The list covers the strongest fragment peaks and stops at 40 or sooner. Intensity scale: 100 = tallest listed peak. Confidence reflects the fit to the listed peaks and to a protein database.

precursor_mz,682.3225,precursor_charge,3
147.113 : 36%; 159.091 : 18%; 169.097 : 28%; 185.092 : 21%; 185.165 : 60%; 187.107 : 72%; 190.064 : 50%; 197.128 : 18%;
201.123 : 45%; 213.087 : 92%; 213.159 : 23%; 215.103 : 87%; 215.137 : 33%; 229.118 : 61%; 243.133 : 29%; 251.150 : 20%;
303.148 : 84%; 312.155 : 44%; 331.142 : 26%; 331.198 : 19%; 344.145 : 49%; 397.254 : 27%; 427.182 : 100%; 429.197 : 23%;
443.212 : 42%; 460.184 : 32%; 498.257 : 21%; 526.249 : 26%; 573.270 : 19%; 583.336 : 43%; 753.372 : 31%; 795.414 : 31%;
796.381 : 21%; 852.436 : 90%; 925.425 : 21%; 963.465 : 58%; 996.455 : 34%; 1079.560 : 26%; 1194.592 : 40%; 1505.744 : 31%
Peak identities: y1 +K 147.113 | y6 796.381 | y7 +E 925.425 | y8 +A 996.455 | b2 +[+57.0215]-C[+57.0215]L 331.142 | b3 +E 460.184 | b4 +L 573.270 | a1 190.064 | a2 303.148
Interpretation: [+57.0215]-C[+57.0215]LELFSELAEDKENYK (40%)

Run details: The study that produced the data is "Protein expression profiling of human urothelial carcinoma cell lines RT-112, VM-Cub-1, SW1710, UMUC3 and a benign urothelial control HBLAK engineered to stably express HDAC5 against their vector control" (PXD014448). The sample material stems from Homo sapiens. Sample conditions: strain: UM-UC-3; material: cultured cells; genotype: empty vector control; health: urothelial carcinoma; medium: DMEM GlutaMAX with 10% fetal calf serum. Proteins were proteolysed with trypsin. Setup: Q Exactive, HCD.